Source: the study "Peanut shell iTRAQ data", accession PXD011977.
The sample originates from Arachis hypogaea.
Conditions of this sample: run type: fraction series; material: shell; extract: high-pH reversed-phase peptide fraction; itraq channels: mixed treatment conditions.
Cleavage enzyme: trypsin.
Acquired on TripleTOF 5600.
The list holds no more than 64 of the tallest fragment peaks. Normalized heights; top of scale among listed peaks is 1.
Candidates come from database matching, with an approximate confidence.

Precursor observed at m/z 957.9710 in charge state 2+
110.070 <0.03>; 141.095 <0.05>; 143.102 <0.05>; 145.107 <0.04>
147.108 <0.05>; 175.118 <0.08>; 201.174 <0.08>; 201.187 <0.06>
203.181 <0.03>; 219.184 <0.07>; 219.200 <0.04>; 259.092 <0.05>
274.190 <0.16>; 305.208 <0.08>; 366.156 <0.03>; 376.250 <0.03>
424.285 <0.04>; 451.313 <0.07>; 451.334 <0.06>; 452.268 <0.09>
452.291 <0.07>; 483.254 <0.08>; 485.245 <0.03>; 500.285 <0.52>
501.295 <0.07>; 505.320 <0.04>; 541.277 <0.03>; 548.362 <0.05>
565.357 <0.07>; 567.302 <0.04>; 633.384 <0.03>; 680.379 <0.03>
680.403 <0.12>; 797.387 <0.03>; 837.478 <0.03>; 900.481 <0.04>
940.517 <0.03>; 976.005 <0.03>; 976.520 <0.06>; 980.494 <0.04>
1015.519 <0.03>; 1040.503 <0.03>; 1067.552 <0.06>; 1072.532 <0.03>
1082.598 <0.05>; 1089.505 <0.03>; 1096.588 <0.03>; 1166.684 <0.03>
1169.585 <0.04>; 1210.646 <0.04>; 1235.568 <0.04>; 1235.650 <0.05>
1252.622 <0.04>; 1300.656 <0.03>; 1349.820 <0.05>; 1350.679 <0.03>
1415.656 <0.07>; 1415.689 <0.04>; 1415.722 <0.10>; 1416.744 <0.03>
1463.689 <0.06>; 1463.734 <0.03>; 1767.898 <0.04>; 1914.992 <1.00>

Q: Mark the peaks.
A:
m/z 500.29: y4
m/z 274.19: y2
m/z 680.40: b3
m/z 483.25: y4-NH3
m/z 175.12: y1
m/z 565.36: b2
m/z 1463.69: y13
m/z 1082.60: b7-H2O
m/z 900.48: b5
m/z 1415.69: b10
m/z 424.29: a1
m/z 1235.57: y11
m/z 1072.53: y10
m/z 797.39: y7-H2O
m/z 1300.66: b9
m/z 1015.52: y9

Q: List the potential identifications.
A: [iTRAQ8plex]-FLDYGLSEADPEVR
Reliability: 0.99
Other contenders: nothing close

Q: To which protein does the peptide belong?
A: Serine hydroxymethyltransferase (Ahy_B04g072808, A0A444ZP19), residues 78 to 91 (shared; other genes: 1).

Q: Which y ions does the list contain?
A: y1, y2, y4, y9, y10, y11 and y13.

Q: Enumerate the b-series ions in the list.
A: b2, b3, b5, b9 and b10.